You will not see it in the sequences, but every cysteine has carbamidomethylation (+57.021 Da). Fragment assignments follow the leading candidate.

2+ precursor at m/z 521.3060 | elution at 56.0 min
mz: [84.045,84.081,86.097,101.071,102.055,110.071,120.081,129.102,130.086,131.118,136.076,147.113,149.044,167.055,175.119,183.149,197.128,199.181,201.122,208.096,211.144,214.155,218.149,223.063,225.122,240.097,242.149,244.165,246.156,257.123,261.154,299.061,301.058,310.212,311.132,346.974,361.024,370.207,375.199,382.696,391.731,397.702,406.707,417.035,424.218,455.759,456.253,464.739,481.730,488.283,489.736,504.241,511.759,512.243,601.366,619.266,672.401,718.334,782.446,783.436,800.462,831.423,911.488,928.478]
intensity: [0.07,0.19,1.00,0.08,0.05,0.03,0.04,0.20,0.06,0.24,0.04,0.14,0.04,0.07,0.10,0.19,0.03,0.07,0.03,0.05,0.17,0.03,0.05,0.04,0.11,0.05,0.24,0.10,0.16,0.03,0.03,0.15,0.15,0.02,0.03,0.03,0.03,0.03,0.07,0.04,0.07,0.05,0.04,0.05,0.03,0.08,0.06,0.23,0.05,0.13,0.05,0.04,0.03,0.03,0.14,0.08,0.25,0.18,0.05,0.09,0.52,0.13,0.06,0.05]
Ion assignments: 86.097 (imm L/I); 800.462 (y7); 672.401 (y6); 242.149 (b2); 246.156 (y2); 601.366 (y5); 488.283 (y4); 225.122 (b2-NH3); 175.119 (y1); 783.436 (y7-NH3); 455.759 (y8-H2O^2+); 101.071 (imm Q); 391.731 (y7-H2O^2+); 84.045 (imm E-H2O); 375.199 (y3); 456.253 (y8-NH3^2+); 911.488 (y8-NH3); 782.446 (y7-H2O); 102.055 (imm E); 214.155 (a2); 370.207 (b3); 257.123 (internal-QQ); 424.218 (b4-NH3)
ID: LQQALLEAR
Est. probability: 99%
Mods: none
Chemical formula: C45H80N14O14
Calculated monoisotopic mass: 1040.5978 Da
Explained intensity: 51%
Bond coverage: 7 of 8
Protein: Cardiolipin synthase (BATR1942_16555, A0ABM5M1Y3)
Residues: 263-271
Neutral mass: 1040.597 Da
Probable co-eluting peptide: LPLVDDQNK, charge 2, m/z 521.28; its peaks: 147.113 (y1); 211.144 (b2); 261.154 (y2); 504.241 (y4); 619.266 (y5); 718.334 (y6); 831.423 (y7)

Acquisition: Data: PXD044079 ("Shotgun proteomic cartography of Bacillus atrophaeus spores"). The analysed material came from Bacillus atrophaeus ATCC 9372. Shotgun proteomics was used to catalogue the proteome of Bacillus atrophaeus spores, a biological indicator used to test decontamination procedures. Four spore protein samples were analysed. Sample details: strain: ATCC 9372; material: spores; extract: SDS-PAGE single band, trypsin digest. The protease here was trypsin. What were the spectra measured on? Q Exactive HF.